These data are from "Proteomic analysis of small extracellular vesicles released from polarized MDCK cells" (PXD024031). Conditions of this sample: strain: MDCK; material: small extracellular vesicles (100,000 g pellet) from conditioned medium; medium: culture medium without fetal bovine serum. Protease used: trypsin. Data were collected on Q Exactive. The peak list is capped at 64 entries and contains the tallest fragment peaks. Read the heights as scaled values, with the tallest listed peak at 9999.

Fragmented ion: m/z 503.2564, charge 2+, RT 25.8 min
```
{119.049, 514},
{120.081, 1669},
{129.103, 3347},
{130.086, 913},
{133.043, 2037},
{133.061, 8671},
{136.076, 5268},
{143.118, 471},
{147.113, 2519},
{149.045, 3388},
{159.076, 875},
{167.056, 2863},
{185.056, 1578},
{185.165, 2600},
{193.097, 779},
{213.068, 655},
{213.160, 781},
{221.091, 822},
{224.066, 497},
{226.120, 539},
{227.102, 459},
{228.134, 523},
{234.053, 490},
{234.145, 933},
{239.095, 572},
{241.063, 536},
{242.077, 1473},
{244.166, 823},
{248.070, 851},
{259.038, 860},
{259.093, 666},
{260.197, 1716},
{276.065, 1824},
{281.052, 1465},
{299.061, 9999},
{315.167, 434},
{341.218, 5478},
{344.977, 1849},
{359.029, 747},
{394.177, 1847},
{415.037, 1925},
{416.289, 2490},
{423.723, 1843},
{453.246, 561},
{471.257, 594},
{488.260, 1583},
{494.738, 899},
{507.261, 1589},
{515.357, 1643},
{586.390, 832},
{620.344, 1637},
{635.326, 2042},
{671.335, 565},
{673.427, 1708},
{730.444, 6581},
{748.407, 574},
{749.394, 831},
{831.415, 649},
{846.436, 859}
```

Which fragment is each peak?
147.113	y1 +K
260.197	y2 +I
416.289	y4 +GV
515.357	y5 +V
586.390	y6 +A
673.427	y7 +S
730.444	y8 +G
276.065	b2 +DC[Carbamidomethyl]
129.103	y1-H2O
130.086	y1-NH3
248.070	a2
494.738	precursor-NH3(2+)
228.134	internal AVG
315.167	internal GSAV
133.043	imm C(cam)

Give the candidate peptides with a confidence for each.
DC[Carbamidomethyl]GSAVGVIK
Confidence in the match: firm

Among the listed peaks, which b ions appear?
b2.